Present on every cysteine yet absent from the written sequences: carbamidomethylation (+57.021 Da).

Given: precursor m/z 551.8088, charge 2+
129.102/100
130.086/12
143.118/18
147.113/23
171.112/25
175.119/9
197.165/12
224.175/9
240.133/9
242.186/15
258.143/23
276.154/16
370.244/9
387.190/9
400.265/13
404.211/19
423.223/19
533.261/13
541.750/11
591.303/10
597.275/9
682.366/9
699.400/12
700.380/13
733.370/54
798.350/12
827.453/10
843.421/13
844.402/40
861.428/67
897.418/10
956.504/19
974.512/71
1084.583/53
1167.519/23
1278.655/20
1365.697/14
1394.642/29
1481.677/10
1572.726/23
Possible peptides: {"KLQSLEQEK": "very high, 99%"}
Modified residues: none | Molecular formula: C47H83N13O17 | Precursor error: +0.1 ppm | Explained intensity: 61% | Bond coverage: 7 of 8 | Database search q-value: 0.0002 | Stretches of unproven order: S4-L5
What each peak is:
129.102/100 y1-H2O
130.086/12 y1-NH3
143.118/18 ?
147.113/23 y1
171.112/25 ?
175.119/9 ?
197.165/12 ?
224.175/9 b2-H2O
240.133/9 ?
242.186/15 b2
258.143/23 y2-H2O
276.154/16 y2
370.244/9 b3
387.190/9 y3-NH3
400.265/13 ?
404.211/19 y3
423.223/19 ?
533.261/13 y4
541.750/11 ?
591.303/10 ?
597.275/9 ?
682.366/9 b6-NH3
699.400/12 b6
700.380/13 ?
733.370/54 y6
798.350/12 ?
827.453/10 b7
843.421/13 y7-H2O
844.402/40 y7-NH3
861.428/67 y7
897.418/10 ?
956.504/19 b8
974.512/71 y8
1084.583/53 ?
1167.519/23 ?
1278.655/20 ?
1365.697/14 ?
1394.642/29 ?
1481.677/10 ?
1572.726/23 ?

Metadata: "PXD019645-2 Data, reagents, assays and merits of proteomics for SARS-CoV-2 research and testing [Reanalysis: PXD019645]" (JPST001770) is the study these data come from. Protease for the digest: trypsin. The mass spectrometer used for acquisition was Orbitrap Fusion Lumos.